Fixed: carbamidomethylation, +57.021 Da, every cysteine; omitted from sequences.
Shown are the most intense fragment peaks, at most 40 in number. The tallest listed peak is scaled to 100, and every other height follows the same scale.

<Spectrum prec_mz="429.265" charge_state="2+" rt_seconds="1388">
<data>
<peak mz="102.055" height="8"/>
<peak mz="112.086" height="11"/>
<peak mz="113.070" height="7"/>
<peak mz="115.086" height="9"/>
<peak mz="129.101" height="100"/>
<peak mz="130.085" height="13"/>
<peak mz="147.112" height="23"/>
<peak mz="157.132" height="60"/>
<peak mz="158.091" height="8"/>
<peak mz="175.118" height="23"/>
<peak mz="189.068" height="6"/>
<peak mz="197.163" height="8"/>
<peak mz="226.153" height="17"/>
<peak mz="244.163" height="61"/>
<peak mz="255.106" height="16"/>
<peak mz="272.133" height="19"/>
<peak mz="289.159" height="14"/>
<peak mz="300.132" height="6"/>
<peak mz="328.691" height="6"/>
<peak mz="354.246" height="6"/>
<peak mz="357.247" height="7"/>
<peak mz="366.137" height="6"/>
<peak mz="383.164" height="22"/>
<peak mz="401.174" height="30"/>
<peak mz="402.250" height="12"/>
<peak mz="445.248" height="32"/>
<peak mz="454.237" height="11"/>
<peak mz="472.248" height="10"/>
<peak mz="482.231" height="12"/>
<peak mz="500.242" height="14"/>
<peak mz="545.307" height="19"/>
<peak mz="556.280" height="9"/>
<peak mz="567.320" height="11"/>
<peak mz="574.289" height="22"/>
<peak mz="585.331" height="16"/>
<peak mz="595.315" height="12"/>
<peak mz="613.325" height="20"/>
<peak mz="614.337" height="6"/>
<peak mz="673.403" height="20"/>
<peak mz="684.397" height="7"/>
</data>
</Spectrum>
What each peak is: 147.112 -> y1 | 244.163 -> y2 | 357.247 -> y3 | 545.307 -> y5 | 673.403 -> y6 | 129.101 -> y1-18 | 130.085 -> y1-17 | 226.153 -> y2-18 | 328.691 -> y6-17^2 | 157.132 -> a2
Rank 1: AIKGMLPK [very high, 99%]
Modified residues: none
Theoretical neutral mass: 856.5204 Da
Matched intensity: 45%
Source protein: Large ribosomal subunit protein uL13 (rplM, Q53874)
Location: 104-111
Taxon: Streptomyces coelicolor
Precursor neutral mass: 856.515 Da
Order not shown by the fragments: A1-I2, G4-M5

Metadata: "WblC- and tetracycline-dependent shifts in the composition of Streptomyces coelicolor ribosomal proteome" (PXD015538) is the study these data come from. The sample comes from Streptomyces coelicolor A3(2). The study tests whether the antibiotic-responsive transcription factor WblC (WhiB7) changes the protein composition of ribosomes during tetracycline stress in Streptomyces coelicolor. 70S ribosome fractions from untreated wild type, tetracycline-treated wild type and tetracycline-treated ΔwblC cells were compared by label-free quantitative proteomics. YEME cultures treated with 0.25 µg/ml tetracycline for 2 h; 70S ribosomes purified by sucrose gradient, urea denatured, reduced, alkylated, trypsin digested, C18 cleaned; nanoLC C18 100 min gradient, Q Exactive HCD, label-free quantification in MaxQuant. Experimental condition: strain: A3(2); material: 70S ribosome fraction; genotype: wblC deletion mutant; treatment: tetracycline; dose: 0.25 µg/ml; time: 2 h. Proteolytic enzyme: trypsin. How were the spectra acquired? On Q Exactive, using HCD.